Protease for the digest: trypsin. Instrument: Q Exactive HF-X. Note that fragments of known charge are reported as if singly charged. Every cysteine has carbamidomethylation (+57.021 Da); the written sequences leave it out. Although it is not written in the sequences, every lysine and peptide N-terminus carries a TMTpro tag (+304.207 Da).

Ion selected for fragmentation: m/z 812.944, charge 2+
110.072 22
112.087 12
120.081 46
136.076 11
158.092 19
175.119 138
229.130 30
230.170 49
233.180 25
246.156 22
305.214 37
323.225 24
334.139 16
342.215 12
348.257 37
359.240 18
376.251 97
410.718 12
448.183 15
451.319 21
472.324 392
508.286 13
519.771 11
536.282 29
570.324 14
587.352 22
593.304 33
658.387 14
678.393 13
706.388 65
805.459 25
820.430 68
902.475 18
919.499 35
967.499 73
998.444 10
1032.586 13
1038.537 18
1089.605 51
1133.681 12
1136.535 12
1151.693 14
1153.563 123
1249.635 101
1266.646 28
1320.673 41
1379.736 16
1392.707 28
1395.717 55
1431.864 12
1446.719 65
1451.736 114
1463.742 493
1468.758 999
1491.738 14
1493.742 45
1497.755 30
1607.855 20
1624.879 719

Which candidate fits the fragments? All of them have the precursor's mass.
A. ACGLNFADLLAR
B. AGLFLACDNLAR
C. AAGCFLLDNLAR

ACGLNFADLLAR, choice A.

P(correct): 99%
Peak assignments:
- p, 1624.88
- y4, 472.32
- y1, 175.12
- b8, 1153.56
- y11, 1249.64
- b1, 376.25
- b6, 967.50
- b5, 820.43
- b4, 706.39
- y10, 1089.61
- imm F, 120.08
- cleaved tag, 305.21
- a1, 348.26
- y8, 919.50
- b3, 593.30
- y2-NH3, 229.13
- b2, 536.28
- b9, 1266.65
- y7, 805.46
- y2, 246.16
- y5, 587.35
- y1-NH3, 158.09
- y3, 359.24
- b7, 1038.54
- y8-NH3, 902.48
- b10, 1379.74
- internal FAD, 334.14
- internal NFAD, 448.18
- y5-NH3, 570.32
- y6, 658.39
- a2, 508.29
- y9, 1032.59
- a4, 678.39
- b8-NH3, 1136.54
- imm R-NH3, 112.09
- y3-NH3, 342.22